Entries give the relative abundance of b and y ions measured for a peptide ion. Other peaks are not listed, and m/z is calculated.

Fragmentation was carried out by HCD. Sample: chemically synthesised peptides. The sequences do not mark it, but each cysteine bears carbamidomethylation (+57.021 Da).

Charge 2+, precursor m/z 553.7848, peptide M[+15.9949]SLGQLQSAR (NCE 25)
175.119 8 y1
235.075 63 b2
246.156 7 y2
333.188 33 y3
348.159 54 b3
351.698 2 y6 2+
380.209 2 y7 2+
405.180 7 b4
436.751 10 y8 2+
461.247 37 y4
480.267 1 y9 2+
533.239 9 b5
574.331 40 y5
646.323 6 b6
702.389 18 y6
759.411 100 y7
774.381 4 b7
872.495 34 y8
959.527 11 y9

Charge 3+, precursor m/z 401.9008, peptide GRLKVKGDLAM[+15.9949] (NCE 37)
166.053 100 y1
214.130 29 b2
237.090 10 y2
277.692 11 b5 2+
327.214 11 b3
341.740 17 b6 2+
370.250 9 b7 2+
427.764 39 b8 2+
455.309 71 b4
484.306 26 b9 2+
519.825 9 b10 2+
554.377 24 b5
682.472 16 b6
739.494 5 b7
854.521 11 b8

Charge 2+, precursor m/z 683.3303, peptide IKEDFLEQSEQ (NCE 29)
147.076 100 y1
242.186 10 b2
276.119 10 y2
363.151 16 y3
438.229 3 b7 2+
486.256 10 b4
491.210 12 y4
502.258 5 b8 2+
545.774 3 b9 2+
610.296 2 b10 2+
620.252 5 y5
633.324 22 b5
733.336 3 y6
746.408 27 b6
875.451 22 b7
1003.509 19 b8
1090.542 13 b9
1219.584 19 b10
1252.569 4 y10

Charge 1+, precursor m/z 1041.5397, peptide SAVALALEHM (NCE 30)
258.145 13 b3
287.117 100 y2
329.182 41 b4
416.160 30 y3
442.266 36 b5
513.303 63 b6
529.244 36 y4
600.281 32 y5
626.387 16 b7
713.365 16 y6
755.430 14 b8
784.402 11 y7
892.489 21 b9